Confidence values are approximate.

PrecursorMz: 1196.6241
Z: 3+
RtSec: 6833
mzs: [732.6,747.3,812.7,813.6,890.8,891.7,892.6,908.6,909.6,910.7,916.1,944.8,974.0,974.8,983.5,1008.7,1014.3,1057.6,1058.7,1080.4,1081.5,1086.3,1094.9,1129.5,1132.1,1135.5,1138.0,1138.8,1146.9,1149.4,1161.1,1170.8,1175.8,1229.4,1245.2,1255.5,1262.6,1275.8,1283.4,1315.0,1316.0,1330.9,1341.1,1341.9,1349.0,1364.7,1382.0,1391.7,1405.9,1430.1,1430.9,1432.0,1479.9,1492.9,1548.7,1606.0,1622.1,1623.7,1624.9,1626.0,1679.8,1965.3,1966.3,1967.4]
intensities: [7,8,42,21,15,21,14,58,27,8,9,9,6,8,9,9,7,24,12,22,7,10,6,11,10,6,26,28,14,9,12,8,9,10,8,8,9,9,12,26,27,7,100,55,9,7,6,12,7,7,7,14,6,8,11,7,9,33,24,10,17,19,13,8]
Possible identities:
- LIAGPAANSLPPIVDPDPLIPC(cam)DLMDGRDAFLTL [90%]
Modified residues: carbamidomethylation on C22; Formula: C161H259N39O49S2; Monoisotopic mass: 3586.8415 Da; Precursor mass error: +2.5 ppm; Bond coverage: 8 of 33; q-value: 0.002; Protein match: Histone acetyltransferase p300 (EP300, Q09472); Position in protein: 1600-1633; Taxon: Homo sapiens; Precursor neutral mass: 3586.850 Da
Fragment annotation:
y14^2 or b17-H2O^2 812.7
b10-NH3 891.7
b10 908.6
b10+i 909.6
b20^2 983.5
y19^2 1080.4
y20^2 1138.0
y10 1138.8
b14 1315.0
y24^2 1341.1
b26^2 1349.0
b15 1430.1
b15+i 1430.9
y26-H2O^2 1432.0
b30^2 1548.7
y14-H2O 1606.0
b31^2 1622.1
y14 1623.7
b20 1965.3
b20+i 1966.3

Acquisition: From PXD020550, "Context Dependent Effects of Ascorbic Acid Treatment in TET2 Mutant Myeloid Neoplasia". Species of origin: Homo sapiens. The protease here was trypsin. Which instrument and fragmentation? LTQ Orbitrap Elite and CID. Low-resolution MS/MS; allow 0.5 m/z on fragment masses.